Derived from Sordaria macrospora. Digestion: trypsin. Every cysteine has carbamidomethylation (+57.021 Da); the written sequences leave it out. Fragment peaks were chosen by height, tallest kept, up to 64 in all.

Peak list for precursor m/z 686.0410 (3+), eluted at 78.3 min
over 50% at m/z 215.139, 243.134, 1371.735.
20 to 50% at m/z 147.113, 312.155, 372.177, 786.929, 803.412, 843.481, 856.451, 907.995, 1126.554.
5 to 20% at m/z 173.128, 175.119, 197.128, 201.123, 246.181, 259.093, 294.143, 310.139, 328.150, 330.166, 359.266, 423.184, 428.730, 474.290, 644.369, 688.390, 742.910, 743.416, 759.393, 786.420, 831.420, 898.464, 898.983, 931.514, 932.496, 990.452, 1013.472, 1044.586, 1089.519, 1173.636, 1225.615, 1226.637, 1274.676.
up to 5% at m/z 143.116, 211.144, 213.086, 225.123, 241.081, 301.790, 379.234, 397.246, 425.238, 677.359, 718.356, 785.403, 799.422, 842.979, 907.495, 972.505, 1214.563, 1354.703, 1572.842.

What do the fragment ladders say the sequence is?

Neutral mass 2055.101 Da (precursor m/z 686.0410, 3+).

y series, C-terminal residue first, counted from water plus a proton (19.018):
y1 147.113: +128.095 = K
y2 246.181: +99.068 = V
y3 359.266: +113.085 = L/I
y4 474.290: +115.024 = D
y6 688.390: +214.100 = perhaps D + V (order unknown)
y7 803.412: +115.022 = D
y8 931.514: +128.102 = K
y9 1044.586: +113.072 = L/I
y10 1173.636: +129.050 = E
y11 1274.676: +101.040 = T
y12 1371.735: +97.059 = P
Mass difference, last y ion to MH+: 684.37 = residues left unassigned

b series, N-terminal residue first, counted from a proton (1.007):
b2 243.134: +242.127 = perhaps E + L/I, or K + N (order unknown)
b3 372.177: +129.043 = E

b 372.177 plus y 1371.735 differs from the neutral mass plus two protons by 313.20 = residues left unassigned

Together the steps give (242.127 Da)E(313.20 Da)PTELKD(214.100 Da)DLVK, with each open stretch written as its mass. Leu and Ile weigh the same, so both are written L.

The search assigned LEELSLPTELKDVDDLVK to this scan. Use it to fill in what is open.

242.127 Da is LE, whose residues add up to 242.127.
313.20 Da is LSL, whose residues add up to 313.200.
214.100 Da is VD, whose residues add up to 214.095.
Its calculated mass is 2055.099 Da, and the precursor gives 2055.101.

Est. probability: 0.99
Peak identities: y1 (147.113), internal LS-28 (173.128), internal LS (201.123), internal LP (211.144), a2 (215.139), b2-18 (225.123), internal EE-18 (241.081), b2 (243.134), y2 (246.181), internal EE (259.093), internal PTE-18 (310.139), internal ELS-18 (312.155), internal PTE (328.150), internal ELS (330.166), y3 (359.266), b3 (372.177), y4 (474.290), y12-18^2 (677.359), y6 (688.390), y13^2 (742.910), y7-18 (785.403), y14^2 (786.420), y7 (803.412), y15^2 (842.979), y16-17^2 (898.983), y16^2 (907.495), y8 (931.514), y9 (1044.586), y10 (1173.636), y11 (1274.676), y12-17 (1354.703), y12 (1371.735)